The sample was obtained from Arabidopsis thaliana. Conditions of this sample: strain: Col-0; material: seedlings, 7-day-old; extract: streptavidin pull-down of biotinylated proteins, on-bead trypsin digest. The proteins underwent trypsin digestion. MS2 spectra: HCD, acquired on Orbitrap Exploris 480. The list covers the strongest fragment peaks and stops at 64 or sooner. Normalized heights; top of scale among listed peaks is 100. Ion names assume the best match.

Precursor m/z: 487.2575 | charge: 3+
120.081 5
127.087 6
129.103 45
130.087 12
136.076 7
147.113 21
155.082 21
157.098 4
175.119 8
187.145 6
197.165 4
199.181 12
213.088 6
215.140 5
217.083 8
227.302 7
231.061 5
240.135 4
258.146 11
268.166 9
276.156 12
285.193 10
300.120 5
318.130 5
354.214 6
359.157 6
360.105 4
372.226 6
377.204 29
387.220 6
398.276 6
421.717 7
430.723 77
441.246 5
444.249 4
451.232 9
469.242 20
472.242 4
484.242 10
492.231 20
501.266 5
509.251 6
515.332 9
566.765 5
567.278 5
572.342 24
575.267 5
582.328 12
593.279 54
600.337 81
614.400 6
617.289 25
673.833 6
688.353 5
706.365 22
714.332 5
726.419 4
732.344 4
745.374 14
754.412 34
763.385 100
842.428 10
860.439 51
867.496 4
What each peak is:
* 147.113 = y1
* 276.156 = y2
* 377.204 = y3
* 492.231 = y4
* 593.279 = y5
* 706.365 = y6
* 763.385 = y7
* 860.439 = y8
* 430.723 = y8 2+
* 285.193 = b3
* 372.226 = b4
* 600.337 = b6
* 754.412 = b8
* 867.496 = b9
* 129.103 = y1-H2O
* 130.087 = y1-NH3
* 258.146 = y2-H2O
* 575.267 = y5-H2O
* 688.353 = y6-H2O
* 745.374 = y7-H2O
* 842.428 = y8-H2O
* 421.717 = y8-H2O 2+
* 268.166 = b3-NH3
* 354.214 = b4-H2O
* 469.242 = b5-H2O
* 582.328 = b6-H2O
* 572.342 = a6
* 726.419 = a8
* 127.087 = PG-CO internal
* 155.082 = PG internal
* 157.098 = GV internal
* 187.145 = LT-CO internal
* 215.140 = LT internal
* 217.083 = TD internal
* 300.120 = TDT-H2O internal
* 318.130 = TDT internal
* 359.157 = GVSD internal
* 484.242 = PGLTD internal
Likeliest peptide: KGVSDLPGLTDTEK - secure
Chemical formula: C62H106N16O24
Calculated monoisotopic mass: 1458.7566 Da
Backbone bonds with an ion: 10 of 13
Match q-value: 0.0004
Protein match: Small ribosomal subunit protein eS6y (RPS6B, P51430)
Location: 118-131
Measured neutral mass: 1458.751 Da
Residues the ladder does not order: K1-V3, D5-L6